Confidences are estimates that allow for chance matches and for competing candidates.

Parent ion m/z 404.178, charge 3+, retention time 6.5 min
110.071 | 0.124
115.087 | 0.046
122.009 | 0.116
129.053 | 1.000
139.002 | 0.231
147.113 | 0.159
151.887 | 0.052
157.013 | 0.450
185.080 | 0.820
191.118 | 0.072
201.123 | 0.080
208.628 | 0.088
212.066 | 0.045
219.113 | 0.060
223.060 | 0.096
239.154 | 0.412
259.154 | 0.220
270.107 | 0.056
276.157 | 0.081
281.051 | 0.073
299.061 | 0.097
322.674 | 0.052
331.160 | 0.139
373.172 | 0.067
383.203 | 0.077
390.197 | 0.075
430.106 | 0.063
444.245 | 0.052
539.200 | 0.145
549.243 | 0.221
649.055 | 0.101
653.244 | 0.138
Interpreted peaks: 147.113 is y1, 276.157 is y2, 390.197 is y3, 539.200 is y4, 270.107 is y4^2, 653.244 is y5, 331.160 is b3, 444.245 is b4, 373.172 is y3-NH3
Rank 1: SKDLNNC[+45.9877]NEK, probability 0.99
Formula: C46H79N15O19S2
Calculated mass: 1209.5118 Da
Residues whose order the peaks leave open: S1-D3

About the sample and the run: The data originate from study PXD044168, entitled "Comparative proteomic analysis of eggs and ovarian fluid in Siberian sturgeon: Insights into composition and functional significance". The sample under study is from Acipenser baerii. Protein cleavage by trypsin. Acquisition instrument: Orbitrap Exploris 480.